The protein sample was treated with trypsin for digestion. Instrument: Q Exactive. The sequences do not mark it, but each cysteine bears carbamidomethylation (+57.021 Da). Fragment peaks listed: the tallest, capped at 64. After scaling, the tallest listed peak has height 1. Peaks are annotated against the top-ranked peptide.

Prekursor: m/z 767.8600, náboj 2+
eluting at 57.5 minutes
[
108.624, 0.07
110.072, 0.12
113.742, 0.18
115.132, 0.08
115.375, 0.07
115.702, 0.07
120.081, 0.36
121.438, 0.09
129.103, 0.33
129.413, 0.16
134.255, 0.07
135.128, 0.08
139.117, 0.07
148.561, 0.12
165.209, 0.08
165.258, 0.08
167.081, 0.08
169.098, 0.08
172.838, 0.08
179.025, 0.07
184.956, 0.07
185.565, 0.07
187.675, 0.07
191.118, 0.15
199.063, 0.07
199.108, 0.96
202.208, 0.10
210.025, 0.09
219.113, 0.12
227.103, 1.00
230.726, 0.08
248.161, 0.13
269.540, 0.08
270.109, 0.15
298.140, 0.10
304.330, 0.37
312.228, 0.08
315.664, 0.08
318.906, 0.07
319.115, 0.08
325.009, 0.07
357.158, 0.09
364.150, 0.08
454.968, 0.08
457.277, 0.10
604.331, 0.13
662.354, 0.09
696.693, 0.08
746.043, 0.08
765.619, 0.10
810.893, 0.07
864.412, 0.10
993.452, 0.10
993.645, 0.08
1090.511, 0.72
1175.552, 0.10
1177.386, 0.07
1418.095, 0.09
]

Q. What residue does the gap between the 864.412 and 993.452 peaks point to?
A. The gap amounts to 129.040; the matching residue is glutamate (E) at residue mass 129.043.

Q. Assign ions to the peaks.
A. y2 +TK 248.161, y5 +DIQ 604.331, y7 +ME 864.412, y8 +E 993.452, y9 +P 1090.511, b2 +FA 219.113, y1-H2O 129.103, a2 191.118, internal-APE 298.140, immonium F 120.081

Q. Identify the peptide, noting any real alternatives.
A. FAPEPEMEDIQTK, 99%

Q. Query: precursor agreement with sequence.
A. The theoretical value, m/z 767.8583, yields a relative error of +2.2 ppm.